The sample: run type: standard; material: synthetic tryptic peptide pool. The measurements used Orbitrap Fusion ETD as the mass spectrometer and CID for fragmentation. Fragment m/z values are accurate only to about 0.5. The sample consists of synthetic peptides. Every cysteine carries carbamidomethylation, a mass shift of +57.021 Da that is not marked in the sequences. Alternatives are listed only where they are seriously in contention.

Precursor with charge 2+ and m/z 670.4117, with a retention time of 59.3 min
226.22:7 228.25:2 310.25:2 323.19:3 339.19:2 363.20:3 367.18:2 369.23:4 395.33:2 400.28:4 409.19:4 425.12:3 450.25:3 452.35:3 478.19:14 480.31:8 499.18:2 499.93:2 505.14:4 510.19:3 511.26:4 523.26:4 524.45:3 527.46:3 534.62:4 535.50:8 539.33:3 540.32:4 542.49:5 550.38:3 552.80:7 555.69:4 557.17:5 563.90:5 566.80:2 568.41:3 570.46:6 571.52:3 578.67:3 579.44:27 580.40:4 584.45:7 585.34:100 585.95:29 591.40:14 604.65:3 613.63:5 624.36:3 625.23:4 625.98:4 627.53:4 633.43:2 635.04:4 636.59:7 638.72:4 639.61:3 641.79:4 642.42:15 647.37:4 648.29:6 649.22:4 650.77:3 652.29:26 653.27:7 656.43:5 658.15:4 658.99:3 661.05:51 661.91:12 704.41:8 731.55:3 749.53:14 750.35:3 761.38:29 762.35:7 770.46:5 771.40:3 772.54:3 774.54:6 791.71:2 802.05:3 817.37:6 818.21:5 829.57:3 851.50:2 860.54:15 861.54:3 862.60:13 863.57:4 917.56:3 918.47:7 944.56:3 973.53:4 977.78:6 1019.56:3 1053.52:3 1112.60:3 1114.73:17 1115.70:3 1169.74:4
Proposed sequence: none found
Precursor neutral mass: 1338.809 Da